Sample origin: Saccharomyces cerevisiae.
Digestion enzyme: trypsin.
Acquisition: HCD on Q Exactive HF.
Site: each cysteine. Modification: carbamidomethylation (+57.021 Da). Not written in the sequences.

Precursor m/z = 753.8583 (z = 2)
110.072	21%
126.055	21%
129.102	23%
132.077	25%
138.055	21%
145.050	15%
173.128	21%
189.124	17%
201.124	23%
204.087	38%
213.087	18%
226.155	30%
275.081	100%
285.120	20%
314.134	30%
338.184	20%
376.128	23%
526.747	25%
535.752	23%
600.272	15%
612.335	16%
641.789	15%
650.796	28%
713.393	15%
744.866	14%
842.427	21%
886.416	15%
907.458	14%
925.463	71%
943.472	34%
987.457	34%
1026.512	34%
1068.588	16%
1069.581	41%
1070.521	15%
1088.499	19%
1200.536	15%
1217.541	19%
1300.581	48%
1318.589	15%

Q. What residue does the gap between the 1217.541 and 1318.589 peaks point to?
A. Measured gap 101.048 versus residue mass 101.048: a match to threonine (T).

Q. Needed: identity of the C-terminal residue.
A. It is alanine (A).

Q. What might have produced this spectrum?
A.
- NCTPKPTSTTETVA: 0.99

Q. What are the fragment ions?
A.
275.081  b2+
1300.581  b12-H2O+
987.457  b9+
650.796  b12-H2O++
535.752  b10-H2O++
376.128  b3+
1217.541  b11+
1088.499  b10+
189.124  y2+
612.335  int PKPTST
1200.536  b11-NH3+
1318.589  b12+
886.416  b8+
600.272  b11-H2O++
744.866  prec-H2O++

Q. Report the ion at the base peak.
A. The ion b2+ gives the peak at m/z 275.081; it corresponds to the first 2 residues (NC), charge 1+.

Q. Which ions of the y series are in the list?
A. y2.